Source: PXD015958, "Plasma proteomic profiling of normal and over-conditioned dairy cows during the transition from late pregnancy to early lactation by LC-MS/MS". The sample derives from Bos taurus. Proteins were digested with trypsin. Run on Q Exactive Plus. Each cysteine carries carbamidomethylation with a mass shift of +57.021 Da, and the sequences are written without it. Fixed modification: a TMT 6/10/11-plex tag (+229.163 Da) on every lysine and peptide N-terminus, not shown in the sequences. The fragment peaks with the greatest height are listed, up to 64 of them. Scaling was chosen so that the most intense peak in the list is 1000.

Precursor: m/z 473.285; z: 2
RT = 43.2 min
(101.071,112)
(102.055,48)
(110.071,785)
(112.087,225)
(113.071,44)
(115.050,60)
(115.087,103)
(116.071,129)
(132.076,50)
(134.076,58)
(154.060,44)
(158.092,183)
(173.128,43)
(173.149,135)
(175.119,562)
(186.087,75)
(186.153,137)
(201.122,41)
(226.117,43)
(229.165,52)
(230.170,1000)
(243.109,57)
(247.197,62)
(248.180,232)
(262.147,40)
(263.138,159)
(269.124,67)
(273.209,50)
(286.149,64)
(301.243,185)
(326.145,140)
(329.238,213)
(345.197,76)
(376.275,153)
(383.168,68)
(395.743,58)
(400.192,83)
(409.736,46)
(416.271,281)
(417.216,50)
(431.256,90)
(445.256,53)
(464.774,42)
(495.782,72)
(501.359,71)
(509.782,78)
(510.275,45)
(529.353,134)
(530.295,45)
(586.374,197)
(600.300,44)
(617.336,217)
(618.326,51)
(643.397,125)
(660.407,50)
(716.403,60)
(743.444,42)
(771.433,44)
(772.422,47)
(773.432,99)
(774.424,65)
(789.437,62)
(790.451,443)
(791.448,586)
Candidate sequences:
1. VSLGGQR - high, 99%
Modified residues: only the fixed ones
Molecular formula: C37[13C]4H73N12[15N]O12
Matched intensity: 43%
Bond coverage: 6 of 6
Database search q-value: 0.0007
Protein match: Complement factor B (CFB, P81187)
Residues: 539-545
Taxon: Bos taurus
Stretches of unproven order: none
Fragment matches:
mz,ion
230.170,cleaved tag
175.119,y(1)
416.271,b(2)
112.087,immonium R-NH3
617.336,y(6)
329.238,b(1)
586.374,b(4)
301.243,a(1)
158.092,y(1)-NH3
529.353,b(3)
643.397,b(5)
101.071,immonium Q
400.192,y(4)-NH3
501.359,a(3)
286.149,y(2)-NH3
243.109,GGQ internal
417.216,y(4)
464.774,prec-NH3^2+